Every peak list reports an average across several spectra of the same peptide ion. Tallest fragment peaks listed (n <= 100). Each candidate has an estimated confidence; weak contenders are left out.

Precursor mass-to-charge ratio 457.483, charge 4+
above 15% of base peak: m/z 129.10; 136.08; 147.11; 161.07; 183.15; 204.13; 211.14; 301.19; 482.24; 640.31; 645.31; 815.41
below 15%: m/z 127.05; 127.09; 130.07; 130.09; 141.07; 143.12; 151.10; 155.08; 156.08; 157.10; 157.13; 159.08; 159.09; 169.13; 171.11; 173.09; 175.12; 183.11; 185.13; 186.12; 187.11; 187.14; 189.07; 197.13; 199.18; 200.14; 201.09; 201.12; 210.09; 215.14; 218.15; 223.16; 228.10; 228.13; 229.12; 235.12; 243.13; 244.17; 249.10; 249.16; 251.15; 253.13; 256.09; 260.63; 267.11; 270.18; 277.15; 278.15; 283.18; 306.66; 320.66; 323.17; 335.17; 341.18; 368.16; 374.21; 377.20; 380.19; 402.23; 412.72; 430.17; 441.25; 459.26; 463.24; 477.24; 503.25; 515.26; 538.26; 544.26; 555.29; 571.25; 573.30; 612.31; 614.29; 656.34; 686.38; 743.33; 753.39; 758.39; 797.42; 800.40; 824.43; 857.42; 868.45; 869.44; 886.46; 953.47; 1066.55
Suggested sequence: GMPLYEHIAELNGTPGK, high
Modifications: none
Formula: C81H127N21O25S
Species: Escherichia coli
Assignments: {"internal PG-CO": 127.09, "y1-H2O": 129.10, "y1-NH3": 130.09, "immonium Y": 136.08, "internal GT-H2O": 141.07, "y1": 147.11, "y3++": 151.10, "internal PG": 155.08, "internal IA-CO": 157.13, "internal GT": 159.08, "a2": 161.07, "internal AE-CO": 173.09, "internal PL-CO": 183.15, "internal IA": 185.13, "y2-H2O": 186.12, "y2-NH3": 187.11, "b2": 189.07, "internal LN-CO": 200.14, "internal AE": 201.09, "y2": 204.13, "internal PL": 211.14, "internal EL-CO": 215.14, "internal HI-CO": 223.16, "internal LN": 228.13, "internal EL": 243.13, "internal EH-H2O": 249.10, "internal LY-CO": 249.16, "internal HI": 251.15, "internal EH": 267.11, "internal LY": 277.15, "y3-H2O": 283.18, "y3": 301.19, "internal PLY": 374.21, "internal EHI": 380.19, "y4": 402.23, "internal YEH": 430.17, "y5-H2O": 441.25, "y5": 459.26, "internal PLYE": 503.25, "b5-H2O": 544.26, "y6-H2O": 555.29, "y6": 573.30, "internal PLYEH": 640.31, "y7": 686.38, "internal PLYEHI": 753.39, "y8-H2O": 797.42, "y9-H2O": 868.45, "y9-NH3": 869.44, "y9": 886.46}

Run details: Taxonomy: Escherichia coli. Method used for fragmentation: HCD.